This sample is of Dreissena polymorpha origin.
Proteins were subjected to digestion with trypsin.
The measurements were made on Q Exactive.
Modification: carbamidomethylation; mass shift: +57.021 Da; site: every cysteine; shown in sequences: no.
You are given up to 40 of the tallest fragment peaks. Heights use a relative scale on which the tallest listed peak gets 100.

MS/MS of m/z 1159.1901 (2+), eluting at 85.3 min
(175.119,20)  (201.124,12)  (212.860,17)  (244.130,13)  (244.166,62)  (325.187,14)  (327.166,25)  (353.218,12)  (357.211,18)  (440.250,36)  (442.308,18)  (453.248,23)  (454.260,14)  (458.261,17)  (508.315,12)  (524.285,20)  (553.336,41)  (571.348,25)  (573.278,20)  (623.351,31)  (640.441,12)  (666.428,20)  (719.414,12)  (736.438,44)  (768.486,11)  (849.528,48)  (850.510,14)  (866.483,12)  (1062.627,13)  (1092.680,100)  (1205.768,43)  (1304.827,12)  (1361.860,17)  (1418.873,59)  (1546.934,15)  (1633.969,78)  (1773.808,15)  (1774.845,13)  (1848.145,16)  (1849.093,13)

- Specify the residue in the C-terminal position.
  Lysine (K)

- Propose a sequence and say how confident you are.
  LLSGVTISQGGVLPNIQAVLLPK
Match confidence: fairly confident, 90%

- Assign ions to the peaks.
  201.124: internal LS, 244.130: internal SGV, 244.166: y2, 325.187: internal LPN, 353.218: b4-H2O, 357.211: internal LSGV, 453.248: internal PNIQ, 524.285: internal PNIQA, 553.336: b6-H2O, 571.348: b6, 623.351: internal PNIQAV, 640.441: y6, 666.428: b7-H2O, 1092.680: y10, 1205.768: y11, 1304.827: y12, 1361.860: y13, 1418.873: y14, 1546.934: y15, 1633.969: y16

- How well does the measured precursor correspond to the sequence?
  Referenced to the computed m/z of 1159.1963, the error is -5.4 ppm.

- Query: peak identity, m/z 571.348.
  m/z 571.348 is b6: the first 6 residues (LLSGVT), charge 1+.

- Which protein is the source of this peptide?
  Histone H2A (DPMN_141192, A0A9D4G971), residues 96 to 118.